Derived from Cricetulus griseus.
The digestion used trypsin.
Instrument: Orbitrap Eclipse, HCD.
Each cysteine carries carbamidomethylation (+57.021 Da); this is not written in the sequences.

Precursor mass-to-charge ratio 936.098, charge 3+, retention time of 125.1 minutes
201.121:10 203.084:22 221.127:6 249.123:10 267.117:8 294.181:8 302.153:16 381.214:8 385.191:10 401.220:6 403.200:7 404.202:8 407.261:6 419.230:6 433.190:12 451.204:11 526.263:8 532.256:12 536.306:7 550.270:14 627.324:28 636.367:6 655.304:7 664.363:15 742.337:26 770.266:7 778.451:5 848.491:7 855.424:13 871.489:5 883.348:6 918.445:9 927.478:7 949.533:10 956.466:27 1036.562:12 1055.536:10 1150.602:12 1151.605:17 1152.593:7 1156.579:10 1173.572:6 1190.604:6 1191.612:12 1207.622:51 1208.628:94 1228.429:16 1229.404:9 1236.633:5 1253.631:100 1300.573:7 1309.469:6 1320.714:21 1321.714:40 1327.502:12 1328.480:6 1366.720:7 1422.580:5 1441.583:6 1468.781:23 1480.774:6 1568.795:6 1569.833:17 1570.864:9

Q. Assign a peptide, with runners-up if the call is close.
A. MYSSDDALDDDVLLPTVTLSETSYR (confidence 0.99)

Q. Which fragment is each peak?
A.
- a2, 267.12
- y4, 526.26
- y11++, 627.32
- y5, 655.30
- y6, 742.34
- b7, 770.27
- y7, 855.42
- b8, 883.35
- y8, 956.47
- y9, 1055.54
- y10, 1156.58
- b11, 1228.43
- y11, 1253.63
- b12, 1327.50
- y12, 1366.72
- b13-H2O, 1422.58

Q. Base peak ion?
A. m/z 1253.631 corresponds to y11, i.e. the last 11 residues (PTVTLSETSYR), charge 1+.